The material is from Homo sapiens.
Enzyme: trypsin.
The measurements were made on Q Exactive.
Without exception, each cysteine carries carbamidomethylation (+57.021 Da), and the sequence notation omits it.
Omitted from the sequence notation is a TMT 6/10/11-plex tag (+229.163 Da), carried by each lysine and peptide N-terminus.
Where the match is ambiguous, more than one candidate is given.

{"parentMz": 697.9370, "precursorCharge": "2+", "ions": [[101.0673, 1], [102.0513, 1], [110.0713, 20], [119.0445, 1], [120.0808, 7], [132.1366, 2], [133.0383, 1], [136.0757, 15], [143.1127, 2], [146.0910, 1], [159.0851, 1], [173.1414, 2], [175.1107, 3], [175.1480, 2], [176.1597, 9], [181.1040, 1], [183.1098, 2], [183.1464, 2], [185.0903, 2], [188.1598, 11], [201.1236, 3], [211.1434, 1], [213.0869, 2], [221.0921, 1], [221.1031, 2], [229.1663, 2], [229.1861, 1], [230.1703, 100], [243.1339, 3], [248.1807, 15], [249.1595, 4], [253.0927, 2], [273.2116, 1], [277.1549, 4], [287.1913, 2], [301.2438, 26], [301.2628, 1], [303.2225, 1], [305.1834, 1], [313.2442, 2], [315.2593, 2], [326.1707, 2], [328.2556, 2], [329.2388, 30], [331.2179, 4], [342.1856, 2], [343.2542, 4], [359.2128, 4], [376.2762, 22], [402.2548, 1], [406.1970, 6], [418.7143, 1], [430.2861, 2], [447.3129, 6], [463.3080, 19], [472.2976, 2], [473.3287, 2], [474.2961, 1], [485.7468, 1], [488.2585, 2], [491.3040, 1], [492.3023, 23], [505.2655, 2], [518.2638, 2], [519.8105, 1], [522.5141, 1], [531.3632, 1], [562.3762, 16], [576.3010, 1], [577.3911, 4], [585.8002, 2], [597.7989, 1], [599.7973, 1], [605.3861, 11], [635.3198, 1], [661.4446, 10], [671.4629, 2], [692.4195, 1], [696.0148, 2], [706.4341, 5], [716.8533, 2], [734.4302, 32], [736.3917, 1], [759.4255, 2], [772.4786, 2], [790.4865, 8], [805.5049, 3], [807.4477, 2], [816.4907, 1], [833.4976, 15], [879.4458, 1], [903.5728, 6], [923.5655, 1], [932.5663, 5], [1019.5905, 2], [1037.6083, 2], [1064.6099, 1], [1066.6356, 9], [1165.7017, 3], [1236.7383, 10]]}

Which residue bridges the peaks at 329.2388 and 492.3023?
The gap is 163.0635, which matches tyrosine (Y), residue mass 163.0633.

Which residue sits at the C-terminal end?
K = lysine.

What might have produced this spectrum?
VYLEVVSK
Confidence: confident, 99%

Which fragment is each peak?
136.0757: imm Y
230.1703: cleaved tag
243.1339: int(LE)
249.1595: int(YL-CO)
277.1549: int(YL)
301.2438: a1
329.2388: b1
376.2762: y1
406.1970: int(YLE)
463.3080: y2
474.2961: b2-H2O
492.3023: b2
505.2655: int(YLEV)
562.3762: y3
577.3911: a3
605.3861: b3
661.4446: y4
706.4341: a4
734.4302: b4
772.4786: y5-H2O
790.4865: y5
805.5049: a5
833.4976: b5
903.5728: y6
932.5663: b6
1019.5905: b7
1066.6356: y7

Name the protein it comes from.
Complement C5 (C5, P01031), residues 102 to 109.

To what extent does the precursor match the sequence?
The calculated m/z equals 697.9366; accordingly, the error equals +0.6 ppm.

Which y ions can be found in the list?
y1, y2, y3, y4, y5, y6 and y7.

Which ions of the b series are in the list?
b1, b2, b3, b4, b5, b6 and b7.